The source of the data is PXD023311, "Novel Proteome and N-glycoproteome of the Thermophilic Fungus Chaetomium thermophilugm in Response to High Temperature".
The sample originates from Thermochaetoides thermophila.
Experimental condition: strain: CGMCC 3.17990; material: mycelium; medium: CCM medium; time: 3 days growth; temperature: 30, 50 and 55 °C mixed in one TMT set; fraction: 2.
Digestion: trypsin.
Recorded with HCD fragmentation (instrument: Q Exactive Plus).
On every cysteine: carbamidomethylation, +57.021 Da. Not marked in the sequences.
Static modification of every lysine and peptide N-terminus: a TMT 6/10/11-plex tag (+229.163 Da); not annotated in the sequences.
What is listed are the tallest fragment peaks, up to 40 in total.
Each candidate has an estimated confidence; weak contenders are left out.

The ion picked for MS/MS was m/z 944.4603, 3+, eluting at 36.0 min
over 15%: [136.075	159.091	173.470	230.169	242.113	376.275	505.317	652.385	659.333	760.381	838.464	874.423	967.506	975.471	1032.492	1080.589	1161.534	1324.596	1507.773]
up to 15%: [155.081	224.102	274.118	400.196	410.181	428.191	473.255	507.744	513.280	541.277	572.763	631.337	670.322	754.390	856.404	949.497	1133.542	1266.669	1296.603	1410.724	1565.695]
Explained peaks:
Y immonium	136.075
int PG	155.081
W immonium	159.091
int PGS-H2O	224.102
tag ion	230.169
int PGS	242.113
int SW	274.118
y1	376.275
int PGSW	428.191
b3	473.255
y2	505.317
int PGSWL	541.277
a4	631.337
y3	652.385
b4	659.333
int PGSWLE	670.322
y10(2+)	754.390
b5	760.381
y4	838.464
b6-H2O	856.404
b6	874.423
y5-H2O	949.497
y5	967.506
b7	975.471
b8	1032.492
y6	1080.589
a9	1133.542
b9	1161.534
y7	1266.669
a10	1296.603
b10	1324.596
y9	1410.724
y10	1507.773
b13	1565.695
Proposed sequence: DAGWTNTGEYPGSWLEWFEK - 0.99
Modifications: only the fixed ones
Formula: C127[13C]8H185N27[15N]2O38
Precursor mass error: -1.9 ppm
Intensity explained: 92%
Backbone bonds with an ion: 16 of 19
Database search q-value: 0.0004